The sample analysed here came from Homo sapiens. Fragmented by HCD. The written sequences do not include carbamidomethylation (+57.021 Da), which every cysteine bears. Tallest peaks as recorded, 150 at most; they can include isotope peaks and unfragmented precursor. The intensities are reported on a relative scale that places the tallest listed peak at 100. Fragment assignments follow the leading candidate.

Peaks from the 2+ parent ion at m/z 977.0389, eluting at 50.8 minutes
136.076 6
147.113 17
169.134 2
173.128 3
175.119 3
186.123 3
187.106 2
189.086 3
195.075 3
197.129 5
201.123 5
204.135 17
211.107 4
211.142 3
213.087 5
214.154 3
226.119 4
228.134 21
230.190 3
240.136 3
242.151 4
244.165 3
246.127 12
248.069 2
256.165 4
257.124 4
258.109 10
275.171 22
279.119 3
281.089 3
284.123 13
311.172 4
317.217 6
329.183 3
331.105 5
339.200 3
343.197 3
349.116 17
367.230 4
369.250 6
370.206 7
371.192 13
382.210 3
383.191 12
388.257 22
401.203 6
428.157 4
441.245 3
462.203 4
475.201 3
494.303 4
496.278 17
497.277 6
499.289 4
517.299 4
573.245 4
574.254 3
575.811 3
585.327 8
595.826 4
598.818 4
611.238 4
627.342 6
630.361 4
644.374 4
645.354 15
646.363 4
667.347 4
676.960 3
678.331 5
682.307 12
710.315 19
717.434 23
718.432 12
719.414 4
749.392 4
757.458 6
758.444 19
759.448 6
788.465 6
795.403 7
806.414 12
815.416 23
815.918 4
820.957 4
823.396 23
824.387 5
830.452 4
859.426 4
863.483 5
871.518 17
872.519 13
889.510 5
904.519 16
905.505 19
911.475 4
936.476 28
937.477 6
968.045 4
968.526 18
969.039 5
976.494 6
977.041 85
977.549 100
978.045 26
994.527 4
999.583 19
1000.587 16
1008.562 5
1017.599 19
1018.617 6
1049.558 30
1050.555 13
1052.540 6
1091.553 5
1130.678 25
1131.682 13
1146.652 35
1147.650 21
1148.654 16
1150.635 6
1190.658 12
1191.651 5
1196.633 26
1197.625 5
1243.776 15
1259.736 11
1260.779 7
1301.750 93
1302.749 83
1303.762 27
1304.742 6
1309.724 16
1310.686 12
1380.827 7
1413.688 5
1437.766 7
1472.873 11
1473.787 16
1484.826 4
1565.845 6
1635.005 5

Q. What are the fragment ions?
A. 147.113 is y1 +K | 204.135 is y2 +G | 275.171 is y3 +A | 388.257 is y4 +L | 644.374 is y6 +QQ | 757.458 is y7 +L | 904.519 is y8 +F | 1017.599 is y9 +L | 1130.678 is y10 +L | 1243.776 is y11 +L | 1380.827 is y12 +H | 863.483 is y15(2+) +TED | 228.134 is b2 +VQ | 329.183 is b3 +T | 573.245 is b5 +ED | 710.315 is b6 +H | 823.396 is b7 +L | 936.476 is b8 +L | 1049.558 is b9 +L | 1196.633 is b10 +F | 598.818 is b10(2+) | 1309.724 is b11 +L | 1437.766 is b12 +Q | 1565.845 is b13 +Q | 186.123 is y2-H2O | 187.106 is y2-NH3 | 499.289 is y5-NH3 | 627.342 is y6-NH3 | 211.107 is b2-NH3 | 311.172 is b3-H2O | 795.403 is a7 | 968.045 is precursor-H2O(2+) | 968.526 is precursor-NH3(2+) | 977.041 is precursor(2+) | 242.151 is LAG internal | 370.206 is LQQ internal | 441.245 is QQLA internal | 937.477 is b8 M+1 | 977.549 is precursor(2+) M+1 | 978.045 is precursor(2+) M+2 | 1050.555 is b9 M+1 | 1131.682 is y10 M+1

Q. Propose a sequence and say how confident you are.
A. VQTEDHLLLFLQQLAGK
Probability: 99%
Other contenders: none

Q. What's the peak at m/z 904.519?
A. m/z 904.519 is identified as y8, representing the last 8 residues (FLQQLAGK), charge 1+.

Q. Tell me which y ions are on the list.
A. y1, y2, y3, y4, y6, y7, y8, y9, y10, y11, y12 and y15.

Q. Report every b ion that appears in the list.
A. b2, b3, b5, b6, b7, b8, b9, b10, b11, b12 and b13.